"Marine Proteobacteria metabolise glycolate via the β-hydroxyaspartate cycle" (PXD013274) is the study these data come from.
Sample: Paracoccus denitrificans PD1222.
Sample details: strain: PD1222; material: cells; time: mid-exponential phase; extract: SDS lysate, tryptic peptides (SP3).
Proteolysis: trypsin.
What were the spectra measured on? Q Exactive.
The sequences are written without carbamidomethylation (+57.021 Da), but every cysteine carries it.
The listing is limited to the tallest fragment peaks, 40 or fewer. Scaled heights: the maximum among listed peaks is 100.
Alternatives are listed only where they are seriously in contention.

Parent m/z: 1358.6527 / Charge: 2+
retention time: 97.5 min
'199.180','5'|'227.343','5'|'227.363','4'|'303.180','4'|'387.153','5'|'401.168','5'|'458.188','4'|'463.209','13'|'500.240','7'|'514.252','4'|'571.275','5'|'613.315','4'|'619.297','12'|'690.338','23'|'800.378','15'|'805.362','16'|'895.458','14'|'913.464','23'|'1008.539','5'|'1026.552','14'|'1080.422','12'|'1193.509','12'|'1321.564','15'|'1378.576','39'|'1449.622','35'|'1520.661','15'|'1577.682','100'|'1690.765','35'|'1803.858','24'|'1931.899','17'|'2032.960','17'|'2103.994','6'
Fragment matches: 303.180: y2 +QR | 463.209: y3 +C | 619.297: y5 +GV | 690.338: y6 +A | 805.362: y7 +D | 1080.422: y9 +CD | 1193.509: y10 +L | 1321.564: y12 +GA | 1378.576: y13 +G | 1449.622: y14 +A | 1520.661: y15 +A | 1577.682: y16 +G | 1690.765: y17 +I | 1803.858: y18 +L | 1931.899: y20 +GA | 2032.960: y21 +T | 2103.994: y22 +A | 514.252: b5 | 613.315: b6 +V | 913.464: b10 | 1026.552: b11 +L | 895.458: b10-H2O | 1008.539: b11-H2O | 199.180: a2 | 387.153: internal DGDV | 401.168: internal IDGD
Interpretation: IIDGDVATGALIGAAGGALCDDAGVCQR
How sure: 0.99
Close rivals: n/a
Matched intensity: 92%
Cleavages seen: 18 of 27
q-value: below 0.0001
Residues whose order the peaks leave open: I1-D5, G9-A10, G17-A18, C20-D21, G24-V25, Q27-R28